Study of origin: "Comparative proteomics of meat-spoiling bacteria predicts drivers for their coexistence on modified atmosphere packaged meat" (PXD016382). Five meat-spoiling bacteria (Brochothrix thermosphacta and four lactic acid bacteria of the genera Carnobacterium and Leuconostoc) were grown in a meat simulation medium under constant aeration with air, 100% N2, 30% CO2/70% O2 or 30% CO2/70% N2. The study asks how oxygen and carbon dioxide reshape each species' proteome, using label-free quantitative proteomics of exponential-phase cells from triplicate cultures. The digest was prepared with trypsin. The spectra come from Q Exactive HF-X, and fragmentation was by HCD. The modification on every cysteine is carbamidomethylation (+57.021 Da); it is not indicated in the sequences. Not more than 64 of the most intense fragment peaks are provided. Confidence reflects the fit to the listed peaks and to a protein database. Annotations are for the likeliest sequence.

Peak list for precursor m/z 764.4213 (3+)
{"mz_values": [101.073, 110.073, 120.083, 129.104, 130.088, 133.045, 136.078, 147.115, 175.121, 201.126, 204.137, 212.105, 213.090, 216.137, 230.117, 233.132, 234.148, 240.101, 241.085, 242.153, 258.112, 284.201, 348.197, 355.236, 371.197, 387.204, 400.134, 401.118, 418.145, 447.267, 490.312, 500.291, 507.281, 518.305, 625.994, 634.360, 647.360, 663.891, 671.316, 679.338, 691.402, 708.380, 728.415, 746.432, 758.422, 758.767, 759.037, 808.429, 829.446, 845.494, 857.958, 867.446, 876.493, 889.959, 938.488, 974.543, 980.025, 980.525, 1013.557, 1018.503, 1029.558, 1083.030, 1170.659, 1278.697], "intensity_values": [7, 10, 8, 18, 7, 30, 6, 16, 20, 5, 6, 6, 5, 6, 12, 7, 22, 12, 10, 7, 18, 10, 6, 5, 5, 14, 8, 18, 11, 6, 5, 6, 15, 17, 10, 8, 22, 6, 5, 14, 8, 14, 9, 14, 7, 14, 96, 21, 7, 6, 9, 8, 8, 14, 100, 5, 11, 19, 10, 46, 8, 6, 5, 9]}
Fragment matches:
* 147.115 = y1
* 234.148 = y2
* 634.360 = y6
* 876.493 = y8
* 1013.557 = y9
* 507.281 = y9++
* 671.316 = b6
* 867.446 = b8
* 980.525 = b9
* 1278.697 = b12
* 708.380 = b13++
* 829.446 = b15++
* 857.958 = b16++
* 980.025 = b18++
* 1029.558 = b19++
* 129.104 = y1-H2O
* 130.088 = y1-NH3
* 216.137 = y2-H2O
* 647.360 = y12-H2O++
* 758.422 = prec-H2O+++
* 101.073 = immonium Q
* 110.073 = immonium H
* 120.083 = immonium F
Top hit: EAAERNPVIQGIHLEGPFVSK
Assignment confidence: 99%
Alternative assignments: none
Mods: none; Chemical formula: C102H163N29O31; Calculated mass: 2290.2070 Da; Intensity explained: 29%; Backbone bonds with an ion: 10 of 20; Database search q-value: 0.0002; Source protein: N-acetylglucosamine-6-phosphate deacetylase (nagA, A0AAW9JQN7); Protein's organism: Carnobacterium maltaromaticum; Precursor neutral mass: 2290.242 Da; Order not shown by the fragments: E1-N6, P7-V8, Q10-I12, L14-E15, P17-F18
Looks chimeric with: QECPYCERPVEVVFIPDR/3 at m/z 765.04, with y1 175.121, b2 258.112, y3 387.204, b3 418.145, y4 500.291, y6 746.432, y7 845.494, y8 974.543